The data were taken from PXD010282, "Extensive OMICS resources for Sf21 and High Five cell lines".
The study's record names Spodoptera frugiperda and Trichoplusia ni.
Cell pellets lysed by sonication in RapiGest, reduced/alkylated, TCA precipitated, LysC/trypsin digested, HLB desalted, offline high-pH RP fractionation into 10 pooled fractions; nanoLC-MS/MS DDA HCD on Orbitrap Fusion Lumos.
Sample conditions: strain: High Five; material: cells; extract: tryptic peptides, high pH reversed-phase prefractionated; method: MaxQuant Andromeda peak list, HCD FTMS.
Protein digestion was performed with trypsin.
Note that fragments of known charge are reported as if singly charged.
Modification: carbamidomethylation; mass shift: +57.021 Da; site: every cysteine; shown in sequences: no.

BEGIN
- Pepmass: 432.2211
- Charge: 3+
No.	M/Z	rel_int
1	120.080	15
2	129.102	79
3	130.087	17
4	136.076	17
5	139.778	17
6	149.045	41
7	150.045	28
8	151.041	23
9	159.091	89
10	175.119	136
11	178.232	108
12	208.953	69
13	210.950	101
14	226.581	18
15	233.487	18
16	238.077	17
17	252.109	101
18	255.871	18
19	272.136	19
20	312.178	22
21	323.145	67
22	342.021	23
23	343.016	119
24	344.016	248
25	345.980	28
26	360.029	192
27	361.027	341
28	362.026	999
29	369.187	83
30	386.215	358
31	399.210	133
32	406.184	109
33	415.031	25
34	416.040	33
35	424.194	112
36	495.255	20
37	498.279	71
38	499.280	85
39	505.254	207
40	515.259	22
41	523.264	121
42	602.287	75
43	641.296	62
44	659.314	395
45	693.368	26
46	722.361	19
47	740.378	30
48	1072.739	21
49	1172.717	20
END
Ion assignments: 175.119 is y1, 386.215 is y3, 515.259 is y4, 602.287 is y5, 659.314 is y6, 252.109 is b2, 323.145 is b3, 424.194 is b4, 523.264 is b5, 693.368 is b7, 272.136 is y2-NH3, 369.187 is y3-NH3, 641.296 is y6-H2O, 406.184 is b4-H2O, 505.254 is b5-H2O
Best hit: NHATVIGSEPNR, 0.99
Calculated mass: 1293.6426 Da | Intensity explained: 38% | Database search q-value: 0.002 | Peptide ends: one end was not made by the enzyme